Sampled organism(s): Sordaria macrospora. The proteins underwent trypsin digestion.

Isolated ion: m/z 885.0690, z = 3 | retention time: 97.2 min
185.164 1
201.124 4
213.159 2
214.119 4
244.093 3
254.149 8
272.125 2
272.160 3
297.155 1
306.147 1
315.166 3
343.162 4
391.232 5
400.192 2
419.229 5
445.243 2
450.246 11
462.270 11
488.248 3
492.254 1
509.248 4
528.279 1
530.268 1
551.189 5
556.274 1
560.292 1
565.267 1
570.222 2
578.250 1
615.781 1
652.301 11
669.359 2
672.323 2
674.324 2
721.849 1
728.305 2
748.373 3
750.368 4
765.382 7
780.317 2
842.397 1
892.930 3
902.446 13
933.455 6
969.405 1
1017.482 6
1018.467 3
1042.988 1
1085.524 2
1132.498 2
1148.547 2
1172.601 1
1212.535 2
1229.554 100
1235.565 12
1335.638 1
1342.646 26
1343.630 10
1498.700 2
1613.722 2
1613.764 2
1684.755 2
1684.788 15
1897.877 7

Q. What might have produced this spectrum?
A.
  LSAFC(+47.98)WNVADGVLPDDHLSDFQR, high, 90%

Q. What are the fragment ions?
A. 1229.55 y10, 1342.65 y11, 1684.79 y15, 902.45 y7, 450.25 y3, 652.30 y5, 254.15 b3-H2O, 765.38 y6, 1897.88 y17, 1017.48 y8, 391.23 a4, 551.19 internal C(+47.98)WNV, 419.23 b4, 201.12 b2, 509.25 y8++, 214.12 internal NV, 343.16 internal VADG, 272.16 b3, 244.09 internal ADG, 748.37 y6-NH3, 570.22 b5, 272.13 internal DGV, 1498.70 y13, 213.16 internal VL, 1613.76 y14, 1132.50 y9, 1212.54 y10-NH3, 565.27 y4, 185.16 internal VL-CO, 969.41 b8

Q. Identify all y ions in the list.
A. y3, y4, y5, y6, y7, y8, y9, y10, y11, y13, y14, y15 and y17.

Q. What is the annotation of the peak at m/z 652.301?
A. m/z 652.301 represents y5, namely the last 5 residues (SDFQR), charge 1+.

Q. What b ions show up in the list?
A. b2, b3, b4, b5 and b8.